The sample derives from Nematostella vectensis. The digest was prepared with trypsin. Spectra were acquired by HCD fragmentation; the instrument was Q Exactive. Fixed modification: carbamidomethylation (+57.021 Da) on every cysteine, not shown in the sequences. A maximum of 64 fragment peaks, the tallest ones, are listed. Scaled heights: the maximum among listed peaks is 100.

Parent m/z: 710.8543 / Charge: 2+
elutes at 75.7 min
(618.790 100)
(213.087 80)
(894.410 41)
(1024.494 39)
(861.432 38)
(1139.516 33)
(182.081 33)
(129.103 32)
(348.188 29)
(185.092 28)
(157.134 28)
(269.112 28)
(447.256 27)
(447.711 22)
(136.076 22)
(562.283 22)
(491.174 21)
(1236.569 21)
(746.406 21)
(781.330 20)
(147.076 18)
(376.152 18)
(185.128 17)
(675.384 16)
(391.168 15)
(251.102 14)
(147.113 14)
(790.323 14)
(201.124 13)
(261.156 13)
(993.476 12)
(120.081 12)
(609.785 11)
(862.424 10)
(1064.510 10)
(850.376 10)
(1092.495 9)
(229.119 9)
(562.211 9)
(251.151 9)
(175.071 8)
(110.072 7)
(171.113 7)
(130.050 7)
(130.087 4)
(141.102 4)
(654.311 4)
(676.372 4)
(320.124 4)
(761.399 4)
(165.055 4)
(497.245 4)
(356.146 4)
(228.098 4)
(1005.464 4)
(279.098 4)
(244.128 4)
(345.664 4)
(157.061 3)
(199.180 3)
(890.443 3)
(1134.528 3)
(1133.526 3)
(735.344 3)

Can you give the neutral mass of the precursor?
A neutral mass of 1419.694 Da follows from (m/z − 1.00728) × 2.

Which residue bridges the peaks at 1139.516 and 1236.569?
Observed 97.053, residue mass 97.053, matched to proline (P).

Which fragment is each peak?
- 147.113: y1+ +K
- 261.156: y2+ +N
- 348.188: y3+ +S
- 447.256: y4+ +V
- 562.283: y5+ +D
- 746.406: y7+ +AL
- 861.432: y8+ +D
- 1024.494: y9+ +Y
- 1139.516: y10+ +D
- 1236.569: y11+ +P
- 618.790: y11++
- 654.311: y12++ +A
- 185.128: b2+ +LA
- 129.103: y1-H2O+
- 130.087: y1-NH3+
- 244.128: y2-NH3+
- 609.785: y11-H2O++
- 157.134: a2+
- 185.092: int PD-CO
- 201.124: int LD-CO
- 213.087: int PD
- 229.119: int LD
- 251.102: int DY-CO
- 279.098: int DY
- 376.152: int PDY
- 491.174: int PDYD
- 562.211: int PDYDA
- 136.076: imm. Y

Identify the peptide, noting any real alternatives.
LAPDYDALDVSNK
Match confidence: firm, 99%
Could also be: nothing close

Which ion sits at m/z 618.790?
The annotation at m/z 618.790 is y11++, which stands for the last 11 residues (PDYDALDVSNK), charge 2+.

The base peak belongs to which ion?
The annotation at m/z 618.790 is y11++, which stands for the last 11 residues (PDYDALDVSNK), charge 2+.